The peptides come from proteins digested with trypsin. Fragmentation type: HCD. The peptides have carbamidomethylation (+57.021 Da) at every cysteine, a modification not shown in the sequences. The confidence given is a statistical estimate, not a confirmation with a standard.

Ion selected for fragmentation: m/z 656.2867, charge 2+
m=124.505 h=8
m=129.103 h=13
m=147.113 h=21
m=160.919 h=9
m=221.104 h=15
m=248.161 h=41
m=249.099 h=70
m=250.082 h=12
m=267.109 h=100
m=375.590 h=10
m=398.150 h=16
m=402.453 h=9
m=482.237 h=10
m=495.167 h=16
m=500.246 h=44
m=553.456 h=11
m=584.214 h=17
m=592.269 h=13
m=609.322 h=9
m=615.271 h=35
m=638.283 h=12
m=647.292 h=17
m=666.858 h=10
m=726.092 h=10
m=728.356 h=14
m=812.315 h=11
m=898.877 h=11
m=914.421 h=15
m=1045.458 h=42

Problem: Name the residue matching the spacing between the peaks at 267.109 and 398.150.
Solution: The gap is 131.041, which matches methionine (M), residue mass 131.040.

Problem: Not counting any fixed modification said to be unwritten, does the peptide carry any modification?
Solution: Yes. Modification entry: deamidation on N7.

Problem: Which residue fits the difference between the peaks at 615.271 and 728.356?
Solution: The gap is 113.085, which matches leucine or isoleucine (L/I), residue mass 113.084.

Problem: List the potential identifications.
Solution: EHMDAIN(deam)HDTK
Assignment confidence: 99%

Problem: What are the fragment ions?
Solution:
y1 +K 147.11
y2 +T 248.16
y4 +HD 500.25
y5 +N(deam) 615.27
y6 +I 728.36
y8 +DA 914.42
y9 +M 1045.46
b2 +EH 267.11
b3 +M 398.15
b5 +DA 584.21
b7 +IN(deam) 812.32
y1-H2O 129.10
y4-H2O 482.24
b2-H2O 249.10
b4-H2O 495.17

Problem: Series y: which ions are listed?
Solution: y1, y2, y4, y5, y6, y8 and y9.